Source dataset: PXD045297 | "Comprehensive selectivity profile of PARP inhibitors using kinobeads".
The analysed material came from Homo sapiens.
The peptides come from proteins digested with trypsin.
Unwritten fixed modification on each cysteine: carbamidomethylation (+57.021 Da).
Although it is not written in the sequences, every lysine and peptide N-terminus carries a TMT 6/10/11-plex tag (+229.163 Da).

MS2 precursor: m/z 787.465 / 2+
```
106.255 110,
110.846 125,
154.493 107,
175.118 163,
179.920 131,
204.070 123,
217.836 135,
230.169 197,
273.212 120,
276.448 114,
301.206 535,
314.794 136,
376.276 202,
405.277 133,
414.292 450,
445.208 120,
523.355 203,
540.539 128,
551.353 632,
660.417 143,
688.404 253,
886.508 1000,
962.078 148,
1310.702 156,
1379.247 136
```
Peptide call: AIHHPNVAEK
Probability correct: 0.98
Other contenders: none
Modifications: only the fixed ones
Theoretical neutral mass: 1572.9142 Da
Intensity explained: 66%
Bond coverage: 5 of 9
Specificity: one end was not made by the enzyme
Residues the ladder does not order: P5-E9
Fragment assignments: 376.276: y1; 886.508: y6; 301.206: b1; 414.292: b2; 551.353: b3; 688.404: b4; 273.212: a1; 523.355: a3; 660.417: a4; 230.169: cleaved tag